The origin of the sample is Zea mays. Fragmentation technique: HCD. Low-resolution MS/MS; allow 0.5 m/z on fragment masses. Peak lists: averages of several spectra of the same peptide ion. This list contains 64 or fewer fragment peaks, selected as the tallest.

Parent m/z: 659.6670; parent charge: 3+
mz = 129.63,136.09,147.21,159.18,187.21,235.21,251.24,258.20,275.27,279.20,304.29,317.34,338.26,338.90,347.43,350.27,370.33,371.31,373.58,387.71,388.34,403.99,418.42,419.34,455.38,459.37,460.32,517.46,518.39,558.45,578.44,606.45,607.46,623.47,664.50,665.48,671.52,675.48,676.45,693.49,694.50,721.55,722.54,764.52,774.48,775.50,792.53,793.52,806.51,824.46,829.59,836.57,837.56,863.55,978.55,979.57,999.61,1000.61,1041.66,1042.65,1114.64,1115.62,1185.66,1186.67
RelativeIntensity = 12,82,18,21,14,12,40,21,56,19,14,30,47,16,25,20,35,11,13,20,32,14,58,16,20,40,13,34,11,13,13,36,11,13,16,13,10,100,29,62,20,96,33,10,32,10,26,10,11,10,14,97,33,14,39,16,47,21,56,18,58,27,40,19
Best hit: HHLAFSVADYDGFVTGLK
Reliability: 0.99
Molecular formula: C92H133N23O26
Intensity explained: 76%
Order not shown by the fragments: G16-L17
Fragment assignments: 147.21 -> y1, 317.34 -> y3, 159.18 -> y3^2, 418.42 -> y4, 517.46 -> y5, 664.50 -> y6, 721.55 -> y7, 836.57 -> y8, 999.61 -> y9, 1114.64 -> y10, 1185.66 -> y11, 275.27 -> b2, 388.34 -> b3, 459.37 -> b4, 606.45 -> b5, 693.49 -> b6, 347.43 -> b6^2, 792.53 -> b7, 863.55 -> b8, 978.55 -> b9, 370.33 -> b3-H2O, 675.48 -> b6-H2O, 774.48 -> b7-H2O, 578.44 -> a5, 764.52 -> a7, 136.09 -> imm. Y, 371.31 -> b3-H2O M+1, 419.34 -> y4 M+1, 460.32 -> b4 M+1, 518.39 -> y5 M+1, 607.46 -> b5 M+1, 676.45 -> b6-H2O M+1, 694.50 -> b6 M+1, 722.54 -> y7 M+1, 775.50 -> b7-H2O M+1, 793.52 -> b7 M+1, 837.56 -> y8 M+1, 979.57 -> b9 M+1, 1000.61 -> y9 M+1, 1115.62 -> y10 M+1, 1186.67 -> y11 M+1